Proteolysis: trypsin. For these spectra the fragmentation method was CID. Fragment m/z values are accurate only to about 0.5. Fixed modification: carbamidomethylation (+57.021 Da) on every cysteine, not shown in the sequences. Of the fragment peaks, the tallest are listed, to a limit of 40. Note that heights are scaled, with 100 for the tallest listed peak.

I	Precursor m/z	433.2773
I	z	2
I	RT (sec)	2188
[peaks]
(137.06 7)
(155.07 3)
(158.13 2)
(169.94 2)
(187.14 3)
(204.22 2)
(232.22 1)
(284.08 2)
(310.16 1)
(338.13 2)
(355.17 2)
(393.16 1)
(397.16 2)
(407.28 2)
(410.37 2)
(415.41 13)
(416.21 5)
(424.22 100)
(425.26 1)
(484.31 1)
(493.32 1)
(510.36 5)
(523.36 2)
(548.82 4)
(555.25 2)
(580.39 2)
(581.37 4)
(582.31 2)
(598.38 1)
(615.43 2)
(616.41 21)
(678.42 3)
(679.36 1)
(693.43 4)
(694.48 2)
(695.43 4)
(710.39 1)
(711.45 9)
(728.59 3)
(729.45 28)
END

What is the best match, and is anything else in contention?
- K(+8.01)FLNSLK(+8.01), 99%

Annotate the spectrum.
{"155.07": "y(1) +K(+8.01)", "729.45": "y(6)", "397.16": "b(3) +K(+8.01)FL", "711.45": "b(6) +NSL", "137.06": "y(1)-H2O", "338.13": "y(3)-NH3", "581.37": "b(5)-NH3", "693.43": "b(6)-H2O", "424.22": "parent-H2O++", "694.48": "b(6)-H2O iso1"}

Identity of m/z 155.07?
m/z 155.07 corresponds to y(1), i.e. the last residue (K), charge 1+.

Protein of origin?
Uncharacterized protein (G0Y35_10345, A0A6G4JJE7), residues 101 to 107; number of other genes with the same peptide: 2.

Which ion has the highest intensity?
Assignment for m/z 424.22: parent-H2O++, i.e. the whole peptide after loss of water.